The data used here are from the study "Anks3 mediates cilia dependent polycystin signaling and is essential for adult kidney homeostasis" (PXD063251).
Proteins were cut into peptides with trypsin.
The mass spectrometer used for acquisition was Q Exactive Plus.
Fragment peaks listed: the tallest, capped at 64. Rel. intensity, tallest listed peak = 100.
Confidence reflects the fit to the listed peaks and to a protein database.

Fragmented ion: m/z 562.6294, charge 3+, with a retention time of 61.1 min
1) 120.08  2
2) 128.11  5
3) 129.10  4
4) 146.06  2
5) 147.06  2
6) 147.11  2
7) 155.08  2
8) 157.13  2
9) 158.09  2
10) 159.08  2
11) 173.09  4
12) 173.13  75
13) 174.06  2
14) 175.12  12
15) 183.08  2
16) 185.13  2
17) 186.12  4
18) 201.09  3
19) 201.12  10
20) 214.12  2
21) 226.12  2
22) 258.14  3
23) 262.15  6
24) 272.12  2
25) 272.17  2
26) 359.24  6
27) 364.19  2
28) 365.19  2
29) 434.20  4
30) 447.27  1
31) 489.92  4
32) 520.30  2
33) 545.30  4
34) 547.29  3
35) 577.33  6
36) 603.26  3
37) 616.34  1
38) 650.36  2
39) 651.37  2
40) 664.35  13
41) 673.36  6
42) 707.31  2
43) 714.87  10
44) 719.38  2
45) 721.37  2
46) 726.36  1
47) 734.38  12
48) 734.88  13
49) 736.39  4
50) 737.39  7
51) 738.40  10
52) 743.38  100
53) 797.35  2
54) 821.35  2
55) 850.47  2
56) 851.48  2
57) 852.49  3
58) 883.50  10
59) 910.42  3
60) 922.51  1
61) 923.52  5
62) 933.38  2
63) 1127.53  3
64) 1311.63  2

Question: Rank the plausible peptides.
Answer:
1. SIGTC(pam)NRPLGAGEALR (90%)

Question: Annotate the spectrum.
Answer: y1+ 175.12 | y3+ 359.24 | y5+ 545.30 | y6+ 616.34 | y7+ 673.36 | y9+ 883.50 | y10++ 520.30 | y11++ 577.33 | y12++ 664.35 | y13++ 714.87 | y14++ 743.38 | b2+ 201.12 | b3+ 258.14 | y1-NH3+ 158.09 | y14-H2O++ 734.38 | a2+ 173.13 | int AL-CO 157.13 | int GT 159.08 | int EA-CO 173.09 | int EA-H2O 183.08 | int AL 185.13 | int EA 201.09 | y14-H2O++ isotope 734.88

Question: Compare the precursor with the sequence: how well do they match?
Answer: Using the theoretical m/z of 562.6299, one obtains an error of -0.9 ppm.

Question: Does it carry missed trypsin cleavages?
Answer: None present.

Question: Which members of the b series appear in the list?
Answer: b2 and b3.

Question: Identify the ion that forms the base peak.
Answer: The peak at m/z 743.38 is the ion y14++, which here means the last 14 residues (GTCNRPLGAGEALR), charge 2+.